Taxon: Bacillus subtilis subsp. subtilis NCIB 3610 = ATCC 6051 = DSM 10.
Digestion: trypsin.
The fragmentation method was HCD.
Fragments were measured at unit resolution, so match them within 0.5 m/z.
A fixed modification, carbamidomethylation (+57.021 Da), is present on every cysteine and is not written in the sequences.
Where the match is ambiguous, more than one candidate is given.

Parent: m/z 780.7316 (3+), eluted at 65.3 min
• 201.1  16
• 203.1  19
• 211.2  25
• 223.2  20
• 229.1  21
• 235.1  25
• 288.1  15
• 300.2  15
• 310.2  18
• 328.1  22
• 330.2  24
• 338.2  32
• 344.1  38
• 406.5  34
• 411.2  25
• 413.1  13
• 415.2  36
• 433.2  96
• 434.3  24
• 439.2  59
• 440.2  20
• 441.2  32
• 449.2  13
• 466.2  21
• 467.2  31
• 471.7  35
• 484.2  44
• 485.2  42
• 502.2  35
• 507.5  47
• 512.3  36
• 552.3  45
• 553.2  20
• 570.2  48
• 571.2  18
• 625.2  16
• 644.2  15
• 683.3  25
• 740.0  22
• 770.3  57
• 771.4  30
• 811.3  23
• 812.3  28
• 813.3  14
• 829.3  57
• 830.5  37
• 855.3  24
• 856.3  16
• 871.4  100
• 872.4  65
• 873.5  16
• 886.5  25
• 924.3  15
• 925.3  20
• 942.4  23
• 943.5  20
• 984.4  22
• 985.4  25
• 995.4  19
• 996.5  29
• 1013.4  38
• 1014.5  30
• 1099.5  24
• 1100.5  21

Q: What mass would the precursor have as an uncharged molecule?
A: 2339.173 Da. Working: subtract the proton mass 1.00728 from the m/z, then multiply by 3.

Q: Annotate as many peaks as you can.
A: 203.1 b2+, 223.2 y2+, 413.1 b5-H2O+, 415.2 y4-H2O+ or b9++, 433.2 y4+, 434.3 y4+ iso1, 502.2 b6+, 507.5 b11++, 552.3 y5-H2O+, 553.2 y5-H2O+ iso1, 570.2 y5+, 683.3 y6+, 770.3 y7+, 771.4 y7+ iso1, 811.3 b9-H2O+, 812.3 b9-NH3+, 813.3 b9-NH3+ iso1, 829.3 b9+ or b17++, 871.4 y8+, 872.4 y8+ iso1, 924.3 b10-H2O+, 925.3 b10-NH3+, 942.4 b10+, 984.4 y9+, 995.4 b11-H2O+, 1013.4 b11+, 1014.5 b11+ iso1, 1099.5 y10+, 1100.5 y10+ iso1

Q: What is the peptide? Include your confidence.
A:
1) TTGNGAPTELAIDDITSLHPLGF, confident, 99%

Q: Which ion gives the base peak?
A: The ion observed at m/z 871.4 is y8+. It represents the last 8 residues (TSLHPLGF), charge 1+.

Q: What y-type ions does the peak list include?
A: y2, y4, y5, y6, y7, y8, y9 and y10.

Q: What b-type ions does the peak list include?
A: b2, b6, b10 and b11.